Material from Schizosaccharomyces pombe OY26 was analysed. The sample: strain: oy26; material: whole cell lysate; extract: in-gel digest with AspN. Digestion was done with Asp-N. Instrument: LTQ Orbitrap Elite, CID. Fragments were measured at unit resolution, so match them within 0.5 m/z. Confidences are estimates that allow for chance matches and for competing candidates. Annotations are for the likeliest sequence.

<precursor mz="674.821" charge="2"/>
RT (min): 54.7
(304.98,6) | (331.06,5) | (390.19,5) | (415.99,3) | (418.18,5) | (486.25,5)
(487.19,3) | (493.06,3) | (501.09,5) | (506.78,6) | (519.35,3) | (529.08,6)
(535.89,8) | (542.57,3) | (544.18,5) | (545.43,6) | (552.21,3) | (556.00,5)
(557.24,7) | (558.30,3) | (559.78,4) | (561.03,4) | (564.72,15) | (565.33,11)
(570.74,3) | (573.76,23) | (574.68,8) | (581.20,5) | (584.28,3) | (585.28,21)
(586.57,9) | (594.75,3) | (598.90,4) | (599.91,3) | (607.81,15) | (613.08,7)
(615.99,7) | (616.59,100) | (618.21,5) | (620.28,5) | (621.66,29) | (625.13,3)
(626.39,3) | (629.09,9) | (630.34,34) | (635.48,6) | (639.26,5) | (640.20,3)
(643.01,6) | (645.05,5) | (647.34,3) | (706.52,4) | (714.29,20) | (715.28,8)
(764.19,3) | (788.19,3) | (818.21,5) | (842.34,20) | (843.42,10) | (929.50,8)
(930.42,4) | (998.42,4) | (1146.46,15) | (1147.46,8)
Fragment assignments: 764.19 -> y7, 486.25 -> b4, 585.28 -> b5 +V, 714.29 -> b6 +E, 842.34 -> b7 +Q, 929.50 -> b8 +S, 1146.46 -> b10 +C(cam)G, 573.76 -> b10++, 630.34 -> b11++ +I, 618.21 -> y6-NH3, 557.24 -> a5, 715.28 -> b6 isotope, 843.42 -> b7 isotope, 930.42 -> b8 isotope, 1147.46 -> b10 isotope
Best match: PRTMVEQSC(cam)GIA
ID confidence: secure, 99%
Mods: carbamidomethylation on C9; Theoretical neutral mass: 1347.6275 Da; Intensity explained: 33%; Bonds covered: 7 of 11; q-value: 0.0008; Protein: Glycerol-3-phosphate dehydrogenase [NAD(+)] 1 (gpd1, P21696); Location: 275-286; Protein's organism: Schizosaccharomyces pombe; Order not shown by the fragments: P1-M4, C9-G10